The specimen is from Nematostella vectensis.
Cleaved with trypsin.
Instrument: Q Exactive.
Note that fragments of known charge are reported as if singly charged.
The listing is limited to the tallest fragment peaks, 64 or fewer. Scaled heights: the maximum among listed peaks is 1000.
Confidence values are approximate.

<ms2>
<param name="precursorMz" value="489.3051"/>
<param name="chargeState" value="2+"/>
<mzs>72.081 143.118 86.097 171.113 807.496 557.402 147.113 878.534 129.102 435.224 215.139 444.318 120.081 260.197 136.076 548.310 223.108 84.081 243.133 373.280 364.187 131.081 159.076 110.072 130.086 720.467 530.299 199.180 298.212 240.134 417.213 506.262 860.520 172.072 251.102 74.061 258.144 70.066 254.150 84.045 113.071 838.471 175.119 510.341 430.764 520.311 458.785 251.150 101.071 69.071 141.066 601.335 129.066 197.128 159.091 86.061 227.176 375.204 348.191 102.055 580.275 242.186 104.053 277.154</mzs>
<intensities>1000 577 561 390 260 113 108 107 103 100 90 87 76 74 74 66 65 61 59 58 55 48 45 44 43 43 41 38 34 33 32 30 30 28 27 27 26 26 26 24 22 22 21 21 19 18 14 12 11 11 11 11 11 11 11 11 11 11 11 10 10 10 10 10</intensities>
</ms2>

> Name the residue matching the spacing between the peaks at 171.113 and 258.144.
With a residue mass of 87.032, serine (S) matches the gap of 87.031.

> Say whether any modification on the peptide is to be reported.
No, nothing to report.

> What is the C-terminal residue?
Lysine, K.

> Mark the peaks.
147.113 = y1 +K, 260.197 = y2 +L, 373.280 = y3 +L, 444.318 = y4 +A, 557.402 = y5 +L, 720.467 = y6 +Y, 807.496 = y7 +S, 878.534 = y8 +A, 171.113 = b2 +VA, 258.144 = b3 +S, 129.102 = y1-H2O, 130.086 = y1-NH3, 242.186 = y2-H2O, 860.520 = y8-H2O, 430.764 = y8-H2O 2+, 240.134 = b3-H2O, 143.118 = a2, 131.081 = internal AS-CO, 141.066 = internal AS-H2O, 159.076 = internal AS, 199.180 = internal LL-CO, 223.108 = internal SY-CO, 227.176 = internal LL, 251.102 = internal SY, 277.154 = internal YL, 298.212 = internal LAL, 348.191 = internal YLA, 364.187 = internal SYL, 435.224 = internal ASYL, 72.081 = immonium V, 84.081 = immonium K-NH3, 86.097 = immonium L/I, 136.076 = immonium Y

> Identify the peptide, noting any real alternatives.
VASYLALLK
How sure: 99%

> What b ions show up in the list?
b2 and b3.

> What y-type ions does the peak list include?
y1, y2, y3, y4, y5, y6, y7 and y8.